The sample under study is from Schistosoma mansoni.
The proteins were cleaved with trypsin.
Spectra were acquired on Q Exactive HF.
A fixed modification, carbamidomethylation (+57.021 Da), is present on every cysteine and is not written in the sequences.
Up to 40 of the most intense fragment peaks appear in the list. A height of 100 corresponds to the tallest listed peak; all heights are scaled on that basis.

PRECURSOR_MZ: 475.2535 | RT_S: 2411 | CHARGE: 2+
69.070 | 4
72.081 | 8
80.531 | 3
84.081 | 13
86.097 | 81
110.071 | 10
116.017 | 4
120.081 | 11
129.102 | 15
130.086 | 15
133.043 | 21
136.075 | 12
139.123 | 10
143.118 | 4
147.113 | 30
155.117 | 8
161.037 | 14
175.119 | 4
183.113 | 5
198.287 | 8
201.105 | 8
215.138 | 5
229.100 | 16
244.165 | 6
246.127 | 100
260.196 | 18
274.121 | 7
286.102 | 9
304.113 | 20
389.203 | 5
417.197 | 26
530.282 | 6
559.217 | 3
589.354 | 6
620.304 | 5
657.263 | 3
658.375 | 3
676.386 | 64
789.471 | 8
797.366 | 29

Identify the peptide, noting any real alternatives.
  CISDTLIK, 95%

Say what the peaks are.
246.13: a2, 86.10: immonium L/I, 676.39: y6, 147.11: y1, 417.20: int(ISDT), 133.04: a1, 304.11: int(SDT), 260.20: y2, 129.10: y1-H2O, 130.09: y1-NH3, 84.08: immonium K-NH3, 286.10: int(SDT-H2O), 789.47: y7, 274.12: b2, 589.35: y5, 215.14: int(TL), 658.38: y6-H2O, 559.22: b5-H2O

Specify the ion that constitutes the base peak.
The annotation at m/z 246.127 is a2, which stands for the first 2 residues (CI), charge 1+, minus CO.

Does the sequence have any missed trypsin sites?
No, none.